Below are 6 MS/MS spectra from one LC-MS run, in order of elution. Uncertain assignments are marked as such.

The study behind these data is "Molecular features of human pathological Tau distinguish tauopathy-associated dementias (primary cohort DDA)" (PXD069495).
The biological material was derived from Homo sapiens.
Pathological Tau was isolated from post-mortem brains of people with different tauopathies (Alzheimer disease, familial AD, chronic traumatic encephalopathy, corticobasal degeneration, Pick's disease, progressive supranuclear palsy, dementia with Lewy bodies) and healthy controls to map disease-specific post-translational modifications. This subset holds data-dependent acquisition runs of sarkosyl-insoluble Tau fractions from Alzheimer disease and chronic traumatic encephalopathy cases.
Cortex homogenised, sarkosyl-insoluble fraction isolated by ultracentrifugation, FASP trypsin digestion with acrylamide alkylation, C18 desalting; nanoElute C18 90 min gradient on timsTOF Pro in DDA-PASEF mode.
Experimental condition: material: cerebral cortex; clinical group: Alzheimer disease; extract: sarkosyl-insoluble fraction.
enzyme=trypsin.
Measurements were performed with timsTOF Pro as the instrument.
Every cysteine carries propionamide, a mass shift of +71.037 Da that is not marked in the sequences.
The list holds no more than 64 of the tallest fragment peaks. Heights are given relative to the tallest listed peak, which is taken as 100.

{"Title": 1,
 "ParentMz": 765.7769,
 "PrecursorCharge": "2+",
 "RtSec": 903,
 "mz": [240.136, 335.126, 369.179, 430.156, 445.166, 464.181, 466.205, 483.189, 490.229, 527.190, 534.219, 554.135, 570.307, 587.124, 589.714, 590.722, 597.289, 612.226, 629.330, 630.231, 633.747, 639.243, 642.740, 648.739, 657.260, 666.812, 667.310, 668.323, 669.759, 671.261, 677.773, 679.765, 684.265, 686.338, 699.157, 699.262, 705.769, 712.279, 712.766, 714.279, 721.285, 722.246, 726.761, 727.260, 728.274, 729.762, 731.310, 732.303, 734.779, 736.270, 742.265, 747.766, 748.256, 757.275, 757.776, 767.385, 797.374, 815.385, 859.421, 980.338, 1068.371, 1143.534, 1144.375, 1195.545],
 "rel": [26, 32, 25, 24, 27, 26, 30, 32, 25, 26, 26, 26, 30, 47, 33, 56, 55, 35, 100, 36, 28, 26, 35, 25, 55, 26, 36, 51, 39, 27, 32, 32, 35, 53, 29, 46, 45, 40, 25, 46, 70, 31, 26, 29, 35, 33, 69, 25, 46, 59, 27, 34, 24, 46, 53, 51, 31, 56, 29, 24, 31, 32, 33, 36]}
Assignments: y4 at 335.126 | y6 at 534.219 | y11 at 1144.375 | b6 at 686.338 | b9 at 1068.371 | b13++ at 699.262 | y5-H2O at 445.166 | b2-H2O at 240.136 | b3-H2O at 369.179 | b5-H2O at 597.289 | b6-H2O at 668.323 | b10-H2O++ at 589.714 | parent-NH3++ at 757.275 | parent-NH3++ iso1 at 757.776
Candidate: EKEEVAEEAQSGGD, carrying an iron(III) ion in place of three protons (+52.911 Da) at an undetermined site [0.35] or EKEEVAEEAQSGGD, carrying an iron(III) ion in place of three protons (+52.911 Da) at an undetermined site [0.05] or something unlisted [0.60]

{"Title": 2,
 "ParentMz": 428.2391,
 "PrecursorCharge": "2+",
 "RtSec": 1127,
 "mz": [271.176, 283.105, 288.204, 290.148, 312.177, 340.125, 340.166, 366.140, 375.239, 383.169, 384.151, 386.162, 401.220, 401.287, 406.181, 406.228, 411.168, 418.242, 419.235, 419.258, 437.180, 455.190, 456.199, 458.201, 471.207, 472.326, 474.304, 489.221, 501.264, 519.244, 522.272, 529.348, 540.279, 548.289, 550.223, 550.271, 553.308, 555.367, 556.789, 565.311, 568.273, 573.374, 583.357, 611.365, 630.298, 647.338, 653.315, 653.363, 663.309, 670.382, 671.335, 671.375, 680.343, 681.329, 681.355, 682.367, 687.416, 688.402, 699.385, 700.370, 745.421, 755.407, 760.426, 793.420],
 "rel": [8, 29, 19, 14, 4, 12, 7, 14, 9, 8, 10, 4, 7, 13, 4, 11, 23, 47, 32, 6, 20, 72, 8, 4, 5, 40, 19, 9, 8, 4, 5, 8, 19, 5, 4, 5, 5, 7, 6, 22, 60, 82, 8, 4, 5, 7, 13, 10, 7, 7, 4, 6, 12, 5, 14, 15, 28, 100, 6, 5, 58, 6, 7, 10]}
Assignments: none
Candidate: unknown

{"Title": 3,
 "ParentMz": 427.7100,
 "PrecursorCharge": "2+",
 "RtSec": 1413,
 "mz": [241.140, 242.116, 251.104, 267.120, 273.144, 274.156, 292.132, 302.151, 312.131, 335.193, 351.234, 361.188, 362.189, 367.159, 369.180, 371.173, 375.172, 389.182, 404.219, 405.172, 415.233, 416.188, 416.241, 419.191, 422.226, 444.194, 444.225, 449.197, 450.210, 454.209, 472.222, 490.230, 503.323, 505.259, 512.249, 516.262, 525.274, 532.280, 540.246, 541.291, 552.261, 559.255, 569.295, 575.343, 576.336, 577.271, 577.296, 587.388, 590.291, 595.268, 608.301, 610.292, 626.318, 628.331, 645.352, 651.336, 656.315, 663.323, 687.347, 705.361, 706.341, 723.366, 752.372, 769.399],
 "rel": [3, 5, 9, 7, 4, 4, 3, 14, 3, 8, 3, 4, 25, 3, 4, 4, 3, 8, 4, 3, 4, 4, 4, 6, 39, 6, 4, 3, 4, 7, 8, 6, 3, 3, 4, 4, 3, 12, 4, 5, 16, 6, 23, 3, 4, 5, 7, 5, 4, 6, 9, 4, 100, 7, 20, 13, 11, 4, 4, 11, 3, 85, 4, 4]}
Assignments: y3 at 335.193 | y4 at 422.226 | y5 at 569.295 | y6 at 626.318 | y7 at 723.366 | y7++ at 362.189 | y4-H2O at 404.219 | y6-H2O at 608.301 | y7-H2O at 705.361 | y7-NH3 at 706.341 | int(GFS) at 292.132 | int(PGF) at 302.151 | int(PGFS) at 389.182 | int(PGFST) at 490.230
Candidate: MPGFSTSK [0.99]

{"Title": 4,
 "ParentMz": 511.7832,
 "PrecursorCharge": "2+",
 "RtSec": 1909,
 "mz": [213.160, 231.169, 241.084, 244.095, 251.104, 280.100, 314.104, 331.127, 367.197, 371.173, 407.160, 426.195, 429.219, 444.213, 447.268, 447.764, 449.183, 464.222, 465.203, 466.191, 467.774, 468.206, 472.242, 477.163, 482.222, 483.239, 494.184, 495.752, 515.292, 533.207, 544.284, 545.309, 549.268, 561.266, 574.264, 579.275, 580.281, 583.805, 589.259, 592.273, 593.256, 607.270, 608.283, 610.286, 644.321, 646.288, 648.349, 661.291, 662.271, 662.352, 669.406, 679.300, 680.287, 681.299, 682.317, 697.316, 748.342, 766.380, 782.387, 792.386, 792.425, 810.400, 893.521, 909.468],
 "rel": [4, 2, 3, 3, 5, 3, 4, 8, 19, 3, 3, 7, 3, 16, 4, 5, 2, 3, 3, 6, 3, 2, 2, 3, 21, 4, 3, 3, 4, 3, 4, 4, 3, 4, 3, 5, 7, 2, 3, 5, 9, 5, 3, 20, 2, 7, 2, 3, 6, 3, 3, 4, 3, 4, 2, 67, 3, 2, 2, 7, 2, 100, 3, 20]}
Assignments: y3 at 367.197 | y4 at 482.222 | y5 at 610.286 | y6 at 697.316 | y7 at 810.400 | y8 at 909.468 | b2 at 213.160 | y4-NH3 at 465.203 | y5-H2O at 592.273 | y5-NH3 at 593.256 | y6-H2O at 679.300 | y6-NH3 at 680.287 | y7-H2O at 792.386 | int(QD) at 244.095 | int(SQD) at 331.127
Candidate: LVLSQDYGK [0.99]

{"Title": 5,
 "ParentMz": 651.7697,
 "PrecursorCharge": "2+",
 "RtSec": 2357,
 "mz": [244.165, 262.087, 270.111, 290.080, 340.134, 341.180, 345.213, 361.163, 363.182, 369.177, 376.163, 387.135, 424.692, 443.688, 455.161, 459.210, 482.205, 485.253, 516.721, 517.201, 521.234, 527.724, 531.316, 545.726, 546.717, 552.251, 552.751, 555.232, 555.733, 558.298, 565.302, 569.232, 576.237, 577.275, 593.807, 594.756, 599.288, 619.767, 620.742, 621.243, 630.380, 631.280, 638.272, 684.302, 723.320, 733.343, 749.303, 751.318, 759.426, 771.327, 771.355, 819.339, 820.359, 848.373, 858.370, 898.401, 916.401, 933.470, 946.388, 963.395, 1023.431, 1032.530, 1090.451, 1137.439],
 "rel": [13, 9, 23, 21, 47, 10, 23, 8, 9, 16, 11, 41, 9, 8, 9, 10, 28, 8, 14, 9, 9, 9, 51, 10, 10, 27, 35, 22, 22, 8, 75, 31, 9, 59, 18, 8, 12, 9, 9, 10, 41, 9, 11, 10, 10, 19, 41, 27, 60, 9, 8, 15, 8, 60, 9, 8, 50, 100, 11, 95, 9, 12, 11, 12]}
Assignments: y2 at 340.134 | y3 at 455.161 | y6 at 819.339 | y7 at 916.401 | y8 at 1090.451 | y8++ at 545.726 | b3 at 387.135 | b5 at 621.243 | b6 at 749.303 | b7 at 848.373 | b7++ at 424.692 | b8 at 963.395 | b8++ at 482.205 | b9 at 1137.439 | b9++ at 569.232 | y7-H2O at 898.401 | b8-NH3 at 946.388 | int(PHQVD) at 577.275 | int(PCPHQV) at 733.343 | int(PHQVDC) at 751.318
Candidate: DPCPHQVDCF [0.99]

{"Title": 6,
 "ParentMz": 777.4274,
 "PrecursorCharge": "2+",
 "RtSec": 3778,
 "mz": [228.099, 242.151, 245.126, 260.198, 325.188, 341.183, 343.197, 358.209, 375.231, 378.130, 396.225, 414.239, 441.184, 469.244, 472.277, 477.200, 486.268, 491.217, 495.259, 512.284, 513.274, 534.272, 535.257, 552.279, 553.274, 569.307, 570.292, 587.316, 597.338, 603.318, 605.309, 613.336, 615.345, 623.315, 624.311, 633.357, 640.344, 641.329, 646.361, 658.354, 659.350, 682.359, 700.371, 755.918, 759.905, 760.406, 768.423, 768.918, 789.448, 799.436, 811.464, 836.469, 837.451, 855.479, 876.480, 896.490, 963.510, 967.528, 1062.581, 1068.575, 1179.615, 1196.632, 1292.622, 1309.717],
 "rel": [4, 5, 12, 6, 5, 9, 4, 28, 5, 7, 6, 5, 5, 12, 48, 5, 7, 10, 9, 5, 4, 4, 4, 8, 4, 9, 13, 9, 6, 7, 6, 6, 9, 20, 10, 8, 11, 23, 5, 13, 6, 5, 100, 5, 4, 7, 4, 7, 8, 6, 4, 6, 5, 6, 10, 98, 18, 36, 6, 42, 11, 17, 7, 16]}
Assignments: y2 at 260.198 | y3 at 375.231 | y4 at 472.277 | y5 at 603.318 | y6 at 700.371 | y7 at 799.436 | y8 at 896.490 | y9 at 967.528 | y10 at 1068.575 | y11 at 1196.632 | y12 at 1309.717 | b2 at 245.126 | b3 at 358.209 | b4 at 486.268 | b5 at 587.316 | b6 at 658.354 | b11 at 1179.615 | y6-H2O at 682.359 | y12-H2O++ at 646.361 | b2-NH3 at 228.099 | b3-NH3 at 341.183 | b4-NH3 at 469.244 | b5-H2O at 569.307 | b5-NH3 at 570.292 | b6-H2O at 640.344 | b6-NH3 at 641.329 | b8-H2O at 836.469 | b8-NH3 at 837.451 | parent-H2O++ at 768.423 | parent-NH3++ at 768.918 | int(LQ) at 242.151 | int(LQT-H2O) at 325.188 | int(LQT) at 343.197 | int(PMPD) at 441.184
Candidate: SR(+0.98)LQTAPVPMPDLK [0.90]